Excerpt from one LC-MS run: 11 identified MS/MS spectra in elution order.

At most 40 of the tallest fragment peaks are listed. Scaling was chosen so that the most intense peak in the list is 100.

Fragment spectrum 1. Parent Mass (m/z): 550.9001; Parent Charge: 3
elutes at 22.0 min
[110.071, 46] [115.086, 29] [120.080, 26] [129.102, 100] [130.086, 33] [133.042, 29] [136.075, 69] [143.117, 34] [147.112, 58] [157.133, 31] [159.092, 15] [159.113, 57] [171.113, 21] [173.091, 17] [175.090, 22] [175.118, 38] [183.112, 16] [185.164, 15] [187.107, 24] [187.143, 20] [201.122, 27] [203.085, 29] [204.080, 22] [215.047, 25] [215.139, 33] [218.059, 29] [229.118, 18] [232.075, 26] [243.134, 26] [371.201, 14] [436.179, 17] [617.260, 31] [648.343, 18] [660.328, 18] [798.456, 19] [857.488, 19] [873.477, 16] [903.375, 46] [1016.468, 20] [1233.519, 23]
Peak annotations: 110.071 -> imm(H); 129.102 -> y1-H2O; 130.086 -> y1-NH3; 133.042 -> imm(C(cam)); 147.112 -> y1; 204.080 -> a2; 232.075 -> b2; 436.179 -> y3; 617.260 -> y10++; 903.375 -> y7; 1016.468 -> y8; 1233.519 -> y10
Candidates, best first: {"AC[Carbamidomethyl]SVGC[Carbamidomethyl]IGC[Carbamidomethyl]HLC[Carbamidomethyl]EK": "very likely"}
Precursor error: +0.1 ppm | Share of listed intensity explained: 38% | Backbone bonds with an ion: 6 of 13 | Order not shown by the fragments: A1-C2, S3-V4, G5-C6, G8-L11, C12-E13

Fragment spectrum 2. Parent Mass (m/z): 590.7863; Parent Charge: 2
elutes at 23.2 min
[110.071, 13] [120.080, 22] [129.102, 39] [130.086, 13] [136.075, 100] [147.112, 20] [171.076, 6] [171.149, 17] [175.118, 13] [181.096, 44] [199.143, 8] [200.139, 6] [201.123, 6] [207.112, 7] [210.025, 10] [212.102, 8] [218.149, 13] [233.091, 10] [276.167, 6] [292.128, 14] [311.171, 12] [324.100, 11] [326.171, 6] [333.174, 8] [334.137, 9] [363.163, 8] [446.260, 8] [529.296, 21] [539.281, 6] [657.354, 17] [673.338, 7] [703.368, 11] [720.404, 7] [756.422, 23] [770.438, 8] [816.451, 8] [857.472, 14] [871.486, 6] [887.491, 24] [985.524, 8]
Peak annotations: 129.102 -> y1-H2O; 130.086 -> y1-NH3; 136.075 -> imm(Y); 147.112 -> y1; 200.139 -> y2-H2O; 201.123 -> y2-NH3; 218.149 -> y2; 311.171 -> int PNV; 324.100 -> b2; 333.174 -> y3; 446.260 -> y4; 539.281 -> int PNVID; 756.422 -> y7; 857.472 -> y8
Candidates, best first: {"YC[Carbamidomethyl]TPNVIDAK": "near certain"}
Precursor error: -1.2 ppm | Share of listed intensity explained: 47% | Backbone bonds with an ion: 6 of 9 | Order not shown by the fragments: Y1-C2, P4-V6

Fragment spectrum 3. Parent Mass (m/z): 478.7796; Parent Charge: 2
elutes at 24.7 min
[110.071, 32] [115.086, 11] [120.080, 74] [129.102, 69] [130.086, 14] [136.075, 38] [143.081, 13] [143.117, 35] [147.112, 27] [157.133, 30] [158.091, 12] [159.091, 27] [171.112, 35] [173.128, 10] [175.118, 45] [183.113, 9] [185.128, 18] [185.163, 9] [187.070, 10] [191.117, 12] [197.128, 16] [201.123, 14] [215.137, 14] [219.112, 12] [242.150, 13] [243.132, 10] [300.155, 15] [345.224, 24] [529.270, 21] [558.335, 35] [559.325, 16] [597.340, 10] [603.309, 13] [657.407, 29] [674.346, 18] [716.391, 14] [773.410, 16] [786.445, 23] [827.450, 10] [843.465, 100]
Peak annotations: 143.117 -> a2; 158.091 -> y1-NH3; 171.112 -> b2; 175.118 -> y1; 300.155 -> b3; 345.224 -> y3; 558.335 -> y5; 657.407 -> y6; 786.445 -> y7; 843.465 -> y8
Candidates, best first: {"IGEVNVGLR": "near certain"}
Precursor error: -0.5 ppm | Share of listed intensity explained: 37% | Backbone bonds with an ion: 6 of 8 | Order not shown by the fragments: N5-V6, G7-L8

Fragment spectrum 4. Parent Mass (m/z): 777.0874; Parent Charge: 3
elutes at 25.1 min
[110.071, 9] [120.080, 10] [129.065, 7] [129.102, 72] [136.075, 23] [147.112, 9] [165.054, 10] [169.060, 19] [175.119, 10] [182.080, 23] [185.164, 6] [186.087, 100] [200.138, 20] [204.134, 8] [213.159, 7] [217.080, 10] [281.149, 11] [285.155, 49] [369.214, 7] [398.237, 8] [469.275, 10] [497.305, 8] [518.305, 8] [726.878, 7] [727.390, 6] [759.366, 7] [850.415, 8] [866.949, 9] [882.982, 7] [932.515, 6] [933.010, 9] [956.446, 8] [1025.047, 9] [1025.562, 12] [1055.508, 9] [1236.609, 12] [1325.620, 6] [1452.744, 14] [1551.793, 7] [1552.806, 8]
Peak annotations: 110.071 -> imm(H); 120.080 -> imm(F); 136.075 -> imm(Y); 169.060 -> b2-NH3; 182.080 -> y1; 185.164 -> int VL-CO; 186.087 -> b2; 200.138 -> int AK; 213.159 -> int VL; 217.080 -> int ES; 281.149 -> y2; 285.155 -> b3; 369.214 -> int PGTI; 398.237 -> b4; 469.275 -> b5; 497.305 -> int PGTIK; 866.949 -> y15++; 1025.047 -> b19++
Candidates, best first: {"GQVLAKPGTIKPHTKFESEVY": "very likely"}
Precursor error: -3.2 ppm | Share of listed intensity explained: 57% | Backbone bonds with an ion: 7 of 20 | Order not shown by the fragments: G1-Q2, P7-E19

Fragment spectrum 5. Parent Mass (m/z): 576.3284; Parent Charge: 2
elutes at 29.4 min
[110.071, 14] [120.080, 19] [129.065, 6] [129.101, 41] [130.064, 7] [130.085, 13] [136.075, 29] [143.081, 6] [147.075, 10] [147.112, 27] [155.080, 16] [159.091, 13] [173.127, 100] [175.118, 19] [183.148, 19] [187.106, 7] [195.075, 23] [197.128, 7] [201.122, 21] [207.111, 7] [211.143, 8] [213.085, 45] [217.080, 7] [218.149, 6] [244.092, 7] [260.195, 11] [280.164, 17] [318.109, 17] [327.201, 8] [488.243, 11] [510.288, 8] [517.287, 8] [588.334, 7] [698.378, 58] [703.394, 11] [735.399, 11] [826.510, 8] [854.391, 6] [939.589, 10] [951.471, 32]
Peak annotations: 175.118 -> y1; 187.106 -> b2; 488.243 -> y4; 698.378 -> y6
Candidates, best first: {"VSGPIPLPTDR": "very likely"}
Precursor error: +6.6 ppm | Share of listed intensity explained: 13% | Backbone bonds with an ion: 4 of 10 | Order not shown by the fragments: V1-S2, G3-I5, P6-L7, P8-D10

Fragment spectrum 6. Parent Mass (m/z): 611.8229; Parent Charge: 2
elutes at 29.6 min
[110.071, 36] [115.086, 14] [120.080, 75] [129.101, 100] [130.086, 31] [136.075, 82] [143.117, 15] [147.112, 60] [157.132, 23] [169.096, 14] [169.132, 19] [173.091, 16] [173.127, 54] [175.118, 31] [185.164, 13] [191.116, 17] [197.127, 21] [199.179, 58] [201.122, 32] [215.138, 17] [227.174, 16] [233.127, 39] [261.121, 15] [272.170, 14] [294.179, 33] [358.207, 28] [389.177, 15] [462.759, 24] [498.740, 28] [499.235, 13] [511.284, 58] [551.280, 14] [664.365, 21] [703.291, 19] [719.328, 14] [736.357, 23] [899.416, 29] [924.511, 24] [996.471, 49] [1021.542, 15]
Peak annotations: 120.080 -> imm(F); 129.101 -> y1-H2O; 130.086 -> y1-NH3; 136.075 -> imm(Y); 147.112 -> y1; 199.179 -> a2; 227.174 -> b2; 233.127 -> int PY-CO; 261.121 -> int PY; 294.179 -> y2; 389.177 -> int PYQ; 498.740 -> y8++; 719.328 -> y6-NH3; 736.357 -> y6; 899.416 -> y7; 996.471 -> y8
Candidates, best first: {"ILPYQQADFK": "very likely"}
Precursor error: -6.6 ppm | Share of listed intensity explained: 55% | Backbone bonds with an ion: 5 of 9 | Order not shown by the fragments: Q5-D8

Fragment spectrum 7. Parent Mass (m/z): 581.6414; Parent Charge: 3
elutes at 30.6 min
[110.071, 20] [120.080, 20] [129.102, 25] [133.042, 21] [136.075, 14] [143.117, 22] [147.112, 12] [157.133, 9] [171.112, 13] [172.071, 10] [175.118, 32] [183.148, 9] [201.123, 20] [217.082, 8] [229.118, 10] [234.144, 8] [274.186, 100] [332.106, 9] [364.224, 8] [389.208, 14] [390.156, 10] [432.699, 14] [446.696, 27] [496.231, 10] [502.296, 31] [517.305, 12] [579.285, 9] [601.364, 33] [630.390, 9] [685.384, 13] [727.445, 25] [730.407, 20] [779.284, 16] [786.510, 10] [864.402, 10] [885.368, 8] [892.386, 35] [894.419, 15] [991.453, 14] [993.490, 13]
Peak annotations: 110.071 -> imm(H); 136.075 -> imm(Y); 175.118 -> y1; 201.123 -> a2; 229.118 -> b2; 364.224 -> y6++; 517.305 -> y4; 630.390 -> y5; 727.445 -> y6; 885.368 -> b8-H2O
Candidates, best first: {"VESYHEGTIPLQTLR": "very likely"}
Precursor error: +1.4 ppm | Share of listed intensity explained: 22% | Backbone bonds with an ion: 5 of 14 | Order not shown by the fragments: V1-E2, S3-I9, Q12-L14
Probable second peptide in the scan: VHHC[Carbamidomethyl]MGGLVTDDNC[Carbamidomethyl]EVLDVR, charge 4, m/z 582.26; its peaks: 274.186 -> y2; 502.296 -> y4; 601.364 -> y5; 730.407 -> y6; 892.386 -> b8; 991.453 -> b9

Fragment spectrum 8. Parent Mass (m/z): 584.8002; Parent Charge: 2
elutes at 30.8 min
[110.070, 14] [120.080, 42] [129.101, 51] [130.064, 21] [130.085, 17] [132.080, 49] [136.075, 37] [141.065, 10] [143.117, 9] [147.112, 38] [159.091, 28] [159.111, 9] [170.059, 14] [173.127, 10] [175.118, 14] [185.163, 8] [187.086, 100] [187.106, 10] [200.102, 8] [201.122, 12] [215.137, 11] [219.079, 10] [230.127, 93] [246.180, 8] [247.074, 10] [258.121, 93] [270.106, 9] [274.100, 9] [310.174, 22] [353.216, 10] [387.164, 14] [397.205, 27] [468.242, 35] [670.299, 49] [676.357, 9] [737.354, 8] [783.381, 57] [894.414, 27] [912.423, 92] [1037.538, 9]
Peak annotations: 129.101 -> y1-H2O; 130.085 -> y1-NH3; 136.075 -> imm(Y); 147.112 -> y1; 219.079 -> a2; 246.180 -> y2; 247.074 -> b2; 1037.538 -> y9
Candidates, best first: {"MDGTEYIIVK": "very likely"}
Precursor error: +1.1 ppm | Share of listed intensity explained: 16% | Backbone bonds with an ion: 4 of 9 | Order not shown by the fragments: G3-I8

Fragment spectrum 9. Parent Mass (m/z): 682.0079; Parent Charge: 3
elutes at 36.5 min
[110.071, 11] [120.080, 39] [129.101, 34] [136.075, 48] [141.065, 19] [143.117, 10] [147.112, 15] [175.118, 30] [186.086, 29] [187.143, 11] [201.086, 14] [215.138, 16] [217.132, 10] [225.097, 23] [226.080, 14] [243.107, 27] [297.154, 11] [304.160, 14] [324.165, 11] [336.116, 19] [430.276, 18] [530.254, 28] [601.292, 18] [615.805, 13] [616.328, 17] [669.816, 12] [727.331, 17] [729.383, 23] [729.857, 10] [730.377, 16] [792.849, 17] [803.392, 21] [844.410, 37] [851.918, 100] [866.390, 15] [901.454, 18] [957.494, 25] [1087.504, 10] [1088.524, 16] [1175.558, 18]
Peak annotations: 120.080 -> imm(F); 175.118 -> y1; 225.097 -> b2-H2O; 226.080 -> b2-NH3; 243.107 -> b2; 324.165 -> b3-H2O; 430.276 -> y4; 615.805 -> y11++; 729.857 -> y13++; 803.392 -> y14++; 851.918 -> y15++; 901.454 -> y16++
Candidates, best first: {"QNVPFLDRDEVDADAIAR": "very likely"}
Precursor error: -0.1 ppm | Share of listed intensity explained: 38% | Backbone bonds with an ion: 7 of 17 | Order not shown by the fragments: Q1-N2, L6-D7, R8-D14, A15-A17
Probable second peptide in the scan: GGAEFMDYSMIDKAPEER, charge 3, m/z 682.64; its peaks: 186.086 -> b3; 304.160 -> y2; 530.254 -> y4; 601.292 -> y5; 729.383 -> y6; 844.410 -> y7; 957.494 -> y8; 1175.558 -> y10

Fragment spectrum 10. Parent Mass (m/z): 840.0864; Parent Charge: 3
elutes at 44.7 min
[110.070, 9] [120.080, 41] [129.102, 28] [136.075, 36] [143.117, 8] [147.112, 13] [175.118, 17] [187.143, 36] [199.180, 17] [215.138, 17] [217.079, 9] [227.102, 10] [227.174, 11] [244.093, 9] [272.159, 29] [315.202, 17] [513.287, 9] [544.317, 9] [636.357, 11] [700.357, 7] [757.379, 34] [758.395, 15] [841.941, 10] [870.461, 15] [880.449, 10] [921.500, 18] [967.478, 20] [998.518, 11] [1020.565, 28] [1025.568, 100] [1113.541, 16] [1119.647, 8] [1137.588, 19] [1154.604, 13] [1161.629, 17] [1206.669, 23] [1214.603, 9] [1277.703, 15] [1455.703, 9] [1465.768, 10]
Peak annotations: 175.118 -> y1; 217.079 -> b2; 700.357 -> y6; 757.379 -> y7; 870.461 -> y8; 998.518 -> y10
Candidates, best first: {"TDLDKLEM[Oxidation]TIETNGAIGPEDALR": "very likely"}
Precursor error: +4.2 ppm | Share of listed intensity explained: 13% | Backbone bonds with an ion: 6 of 22 | Order not shown by the fragments: T1-D2, L3-N13, G14-A15, P18-L22

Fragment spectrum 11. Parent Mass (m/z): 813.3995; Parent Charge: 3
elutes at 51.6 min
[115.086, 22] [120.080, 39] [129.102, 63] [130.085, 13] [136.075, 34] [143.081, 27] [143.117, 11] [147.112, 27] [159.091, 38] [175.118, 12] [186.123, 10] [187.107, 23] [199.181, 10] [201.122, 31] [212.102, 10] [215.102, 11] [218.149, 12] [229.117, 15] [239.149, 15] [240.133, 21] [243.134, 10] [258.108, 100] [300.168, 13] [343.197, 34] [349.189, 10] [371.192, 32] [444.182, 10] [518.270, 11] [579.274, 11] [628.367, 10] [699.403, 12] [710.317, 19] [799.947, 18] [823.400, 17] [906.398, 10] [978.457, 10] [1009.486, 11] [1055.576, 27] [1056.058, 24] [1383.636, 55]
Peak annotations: 115.086 -> a2; 129.102 -> y1-H2O; 130.085 -> y1-NH3; 136.075 -> imm(Y); 143.081 -> b2; 147.112 -> y1; 159.091 -> imm(W); 201.122 -> y2-NH3; 212.102 -> int PN; 218.149 -> y2; 229.117 -> int DI; 258.108 -> b3; 300.168 -> int LW; 343.197 -> a4; 349.189 -> y3; 371.192 -> b4; 444.182 -> int WEQ; 579.274 -> y5; 710.317 -> y6; 823.400 -> y7; 1009.486 -> y8; 1383.636 -> y11
Candidates, best first: {"AADILWEQKPNYWIMTEMAK": "near certain"}
Precursor error: -1.8 ppm | Share of listed intensity explained: 68% | Backbone bonds with an ion: 11 of 19 | Order not shown by the fragments: L5-K9, P10-Y12, T16-E17

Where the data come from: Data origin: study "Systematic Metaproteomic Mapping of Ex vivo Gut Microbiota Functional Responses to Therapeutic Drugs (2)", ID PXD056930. Sample conditions: organism: human gut metagenome; material: feces (ex vivo cultured gut microbiota). Digestion protease: trypsin. Setup: Orbitrap Exploris 480, HCD.